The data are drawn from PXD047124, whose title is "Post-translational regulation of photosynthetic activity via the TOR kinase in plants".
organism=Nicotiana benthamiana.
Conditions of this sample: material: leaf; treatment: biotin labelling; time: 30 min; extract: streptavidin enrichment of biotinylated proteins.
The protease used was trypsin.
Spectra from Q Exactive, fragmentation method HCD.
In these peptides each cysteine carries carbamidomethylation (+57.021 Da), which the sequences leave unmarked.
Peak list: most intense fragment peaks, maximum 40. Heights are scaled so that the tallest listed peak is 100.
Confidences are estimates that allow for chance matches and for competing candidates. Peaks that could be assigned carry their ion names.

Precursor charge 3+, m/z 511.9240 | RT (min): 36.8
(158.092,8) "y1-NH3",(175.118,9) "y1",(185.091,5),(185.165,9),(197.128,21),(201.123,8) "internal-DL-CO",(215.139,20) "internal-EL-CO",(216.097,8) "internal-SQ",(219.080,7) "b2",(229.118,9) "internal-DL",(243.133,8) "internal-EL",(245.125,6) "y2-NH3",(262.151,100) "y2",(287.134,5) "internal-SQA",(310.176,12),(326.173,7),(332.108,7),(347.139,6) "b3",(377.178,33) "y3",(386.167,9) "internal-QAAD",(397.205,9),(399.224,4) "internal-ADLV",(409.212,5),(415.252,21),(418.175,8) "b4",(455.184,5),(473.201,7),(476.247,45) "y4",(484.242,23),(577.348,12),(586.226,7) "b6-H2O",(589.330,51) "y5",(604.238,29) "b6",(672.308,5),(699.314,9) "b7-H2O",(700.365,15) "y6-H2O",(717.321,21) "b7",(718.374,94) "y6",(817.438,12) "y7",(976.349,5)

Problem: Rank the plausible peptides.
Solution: MSQAADLVELVDSR
Confidence: 0.99
Alternatives: none

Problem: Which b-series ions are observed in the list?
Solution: b2, b3, b4, b6 and b7.

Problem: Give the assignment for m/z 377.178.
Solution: m/z 377.178 = y3; the last 3 residues (DSR), charge 1+.

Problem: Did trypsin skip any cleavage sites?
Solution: None were missed.